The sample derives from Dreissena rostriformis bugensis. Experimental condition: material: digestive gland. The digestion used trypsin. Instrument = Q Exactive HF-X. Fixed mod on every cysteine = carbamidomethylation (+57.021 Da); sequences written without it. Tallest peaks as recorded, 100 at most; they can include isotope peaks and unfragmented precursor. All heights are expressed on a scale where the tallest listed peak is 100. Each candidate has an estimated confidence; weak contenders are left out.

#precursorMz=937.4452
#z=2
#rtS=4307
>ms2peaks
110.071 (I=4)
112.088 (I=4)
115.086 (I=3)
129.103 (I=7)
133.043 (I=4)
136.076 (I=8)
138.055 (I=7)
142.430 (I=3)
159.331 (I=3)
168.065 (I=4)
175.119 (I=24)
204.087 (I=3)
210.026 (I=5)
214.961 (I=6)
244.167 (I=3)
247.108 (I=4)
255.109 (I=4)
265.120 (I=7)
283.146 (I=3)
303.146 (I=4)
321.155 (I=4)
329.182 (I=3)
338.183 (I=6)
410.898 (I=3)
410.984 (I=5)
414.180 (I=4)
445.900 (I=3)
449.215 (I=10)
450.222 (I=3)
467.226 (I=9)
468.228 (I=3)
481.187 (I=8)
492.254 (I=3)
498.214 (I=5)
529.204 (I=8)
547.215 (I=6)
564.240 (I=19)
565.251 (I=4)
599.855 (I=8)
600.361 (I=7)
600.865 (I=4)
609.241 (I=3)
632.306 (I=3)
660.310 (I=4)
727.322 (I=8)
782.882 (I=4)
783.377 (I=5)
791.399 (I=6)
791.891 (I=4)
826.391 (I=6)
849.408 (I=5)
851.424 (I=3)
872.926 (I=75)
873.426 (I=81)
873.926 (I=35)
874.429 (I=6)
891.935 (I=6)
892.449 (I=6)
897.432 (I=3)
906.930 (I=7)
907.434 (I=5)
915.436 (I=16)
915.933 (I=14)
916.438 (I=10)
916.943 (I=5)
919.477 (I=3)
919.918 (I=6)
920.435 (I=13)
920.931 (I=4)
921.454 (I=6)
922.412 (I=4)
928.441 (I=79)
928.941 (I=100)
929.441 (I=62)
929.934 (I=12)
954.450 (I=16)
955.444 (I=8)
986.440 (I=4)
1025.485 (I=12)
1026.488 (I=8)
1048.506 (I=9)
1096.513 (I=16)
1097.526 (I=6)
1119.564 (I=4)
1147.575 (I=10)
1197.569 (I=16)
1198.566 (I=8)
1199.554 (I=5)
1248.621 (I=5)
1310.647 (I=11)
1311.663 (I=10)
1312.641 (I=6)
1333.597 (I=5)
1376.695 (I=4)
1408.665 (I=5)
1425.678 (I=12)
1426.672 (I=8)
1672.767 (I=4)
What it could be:
  EYRDLTAAGAVTQCYR, probability 99%
Modified residues: only the fixed ones
Chemical formula: C79H124N24O27S
Error: -1.6 ppm
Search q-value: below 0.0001
Protein: 60S ribosomal protein L18a (DPMN_117837, A0A9D4GGG1)
Observed mass: 1872.876 Da
Fragment ions:
m/z 928.941: precursor-NH3²⁺
m/z 873.426: y15²⁺ iso1
m/z 928.441: precursor-H2O²⁺
m/z 872.926: y15²⁺
m/z 929.441: precursor-NH3²⁺ iso1
m/z 873.926: y15²⁺ iso2
m/z 175.119: y1
m/z 564.240: b4
m/z 1096.513: y10
m/z 954.450: y8
m/z 1197.569: y11
m/z 1425.678: y13
m/z 929.934: precursor-NH3²⁺ iso2
m/z 1025.485: y9
m/z 1310.647: y12
m/z 449.215: b3
m/z 1147.575: b11
m/z 1048.506: b10
m/z 727.322: y5
m/z 481.187: y3-NH3
m/z 1026.488: y9 iso1
m/z 1426.672: y13 iso1
m/z 1198.566: y11 iso1
m/z 136.076: immonium Y
m/z 265.120: a2
m/z 826.391: y6
m/z 791.399: y14²⁺
m/z 547.215: b4-NH3
m/z 874.429: y15²⁺ iso3
m/z 338.183: y2
m/z 1248.621: b12
m/z 849.408: b7
m/z 1408.665: y13-NH3
m/z 498.214: y3
m/z 783.377: y14-NH3²⁺ iso1
m/z 133.043: immonium C(cam)
m/z 112.088: immonium R-NH3
m/z 321.155: y2-NH3
m/z 1376.695: b13
m/z 782.882: y14-NH3²⁺
m/z 897.432: y7
m/z 609.241: y4-NH3
m/z 450.222: b3 iso1
m/z 329.182: int. VTQ